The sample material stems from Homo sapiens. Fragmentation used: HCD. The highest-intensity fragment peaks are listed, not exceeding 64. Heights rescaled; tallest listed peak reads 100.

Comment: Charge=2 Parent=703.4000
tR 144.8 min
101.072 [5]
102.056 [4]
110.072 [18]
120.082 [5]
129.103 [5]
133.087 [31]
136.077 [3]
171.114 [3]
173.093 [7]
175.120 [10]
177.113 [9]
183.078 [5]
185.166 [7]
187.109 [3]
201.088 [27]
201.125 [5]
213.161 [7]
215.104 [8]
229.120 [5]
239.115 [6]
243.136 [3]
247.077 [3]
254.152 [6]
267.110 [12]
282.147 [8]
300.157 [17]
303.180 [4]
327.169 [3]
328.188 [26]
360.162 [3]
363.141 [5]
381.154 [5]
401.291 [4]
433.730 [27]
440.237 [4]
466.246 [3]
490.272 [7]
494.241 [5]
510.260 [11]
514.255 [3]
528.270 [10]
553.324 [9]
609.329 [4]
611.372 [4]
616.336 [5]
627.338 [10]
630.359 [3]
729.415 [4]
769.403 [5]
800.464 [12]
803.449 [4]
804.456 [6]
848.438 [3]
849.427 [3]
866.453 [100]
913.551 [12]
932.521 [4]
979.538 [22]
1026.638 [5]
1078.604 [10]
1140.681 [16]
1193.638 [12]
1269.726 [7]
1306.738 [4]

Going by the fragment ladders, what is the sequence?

The precursor is at m/z 703.4000, its charge is 2+, and its neutral mass is 1404.785 Da.

y ions, from the C-terminus, starting at water plus a proton (19.018):
y1 175.120: +156.102 = R
y2 303.180: +128.060 = Q
y3 440.237: +137.057 = H
y4 553.324: +113.087 = L/I
y6 769.403: +216.079 = a gap that could be D + T, or E + S
y7 866.453: +97.050 = P
y8 979.538: +113.085 = L/I
y9 1078.604: +99.066 = V
y10 1193.638: +115.034 = D
Delta mass, final y ion to intact peptide (MH+): 212.15 = a gap that could be L/I + V

b-ion ladder, read starting at the N-terminus, from a single proton (1.007):
b2 213.161: +212.154 = a gap that could be L/I + V
b3 328.188: +115.027 = D

What the steps support is [gap 212.154]DVLP[gap 216.079]LHQR; they leave the rest open. Leu and Ile weigh the same, so both are written L.

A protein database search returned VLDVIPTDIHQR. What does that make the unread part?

The gap of 212.154 is VL, calculated 212.152.
The gap of 216.079 is TD, calculated 216.075.
The whole peptide comes to 1404.773 Da, against 1404.785 measured.

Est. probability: 99%
Peak labels:
- 175.12: y(1)
- 303.18: y(2)
- 440.24: y(3)
- 553.32: y(4)
- 769.40: y(6)
- 866.45: y(7)
- 433.73: y(7) 2+
- 979.54: y(8)
- 490.27: y(8) 2+
- 1078.60: y(9)
- 1193.64: y(10)
- 213.16: b(2)
- 328.19: b(3)
- 616.34: b(11) 2+
- 848.44: y(7)-H2O
- 849.43: y(7)-NH3
- 185.17: a(2)
- 187.11: internal DV-CO
- 201.13: internal LD-CO
- 215.10: internal DV
- 229.12: internal LD
- 494.24: internal DIHQ
- 101.07: immonium Q
- 110.07: immonium H